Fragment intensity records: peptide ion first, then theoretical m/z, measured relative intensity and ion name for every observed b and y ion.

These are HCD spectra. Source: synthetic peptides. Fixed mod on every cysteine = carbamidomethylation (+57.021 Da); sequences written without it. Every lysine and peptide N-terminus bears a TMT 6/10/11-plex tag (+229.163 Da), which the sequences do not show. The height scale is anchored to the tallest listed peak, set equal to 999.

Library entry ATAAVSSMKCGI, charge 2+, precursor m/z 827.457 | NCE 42
301.2073	599	b1+
402.2550	500	b2+
473.2921	659	b3+
544.3292	999	b4+
643.3976	480	b5+
653.3837	70	b9++
706.4119	200	y4+
730.4297	180	b6+
817.4617	210	b7+
837.4524	120	y5+
924.4844	190	y6+
948.5022	90	b8+
1011.5165	220	y7+
1110.5848	100	y8+
1181.6219	100	y9+
1353.7068	70	y11+

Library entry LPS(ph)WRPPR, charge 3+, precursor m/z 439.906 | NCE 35
175.1190	330	y1+
185.1159	180	y3++
263.1664	50	y4++
272.1717	110	y2+
343.2543	719	b1+
356.2061	659	y5++
369.2245	999	y3+
440.3070	70	b2+
525.3256	10	y4+

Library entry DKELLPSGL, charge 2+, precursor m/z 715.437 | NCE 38
132.1019	30	y1+
189.1234	40	y2+
276.1554	120	y3+
345.1971	100	b1+
373.2082	490	y4+
472.7945	949	b4++
486.2922	50	y5+
529.3365	999	b5++
577.8629	90	b6++
621.3789	130	b7++
649.8896	70	b8++
702.4550	30	b2+
831.4976	160	b3+
944.5817	240	b4+
1057.6658	210	b5+
1085.6768	20	y8+

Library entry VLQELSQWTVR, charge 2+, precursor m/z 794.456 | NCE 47
175.1190	859	y1+
274.1874	180	y2+
329.2386	999	b1+
375.2350	100	y3+
442.3227	470	b2+
561.3143	60	y4+
570.3813	340	b3+
689.3729	30	y5+
699.4238	470	b4+
776.4050	40	y6+
812.5079	130	b5+
889.4890	50	y7+
899.5400	60	b6+
1018.5316	20	y8+
1027.5985	20	b7+
1146.5902	10	y9+
1259.6743	20	y10+
1413.7939	10	b10+

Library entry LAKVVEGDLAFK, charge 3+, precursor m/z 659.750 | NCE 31
343.2543	120	b1+
376.2757	190	y1+
386.2783	120	b3++
414.2914	40	b2+
435.8125	240	b4++
485.3467	430	b5++
523.3442	260	y2+
549.8680	539	b6++
578.3787	110	b7++
594.3813	270	y3+
635.8922	999	b8++
692.4342	390	b9++
707.4653	390	y4+
727.9528	410	b10++
782.4792	70	y10++
801.4870	80	b11++
817.9977	160	y11++
822.4922	70	y5+
879.5137	240	y6+
969.6861	20	b5+
1008.5563	200	y7+
1107.6248	90	y8+
1206.6931	50	y9+
1270.7771	30	b8+
1454.8983	20	b10+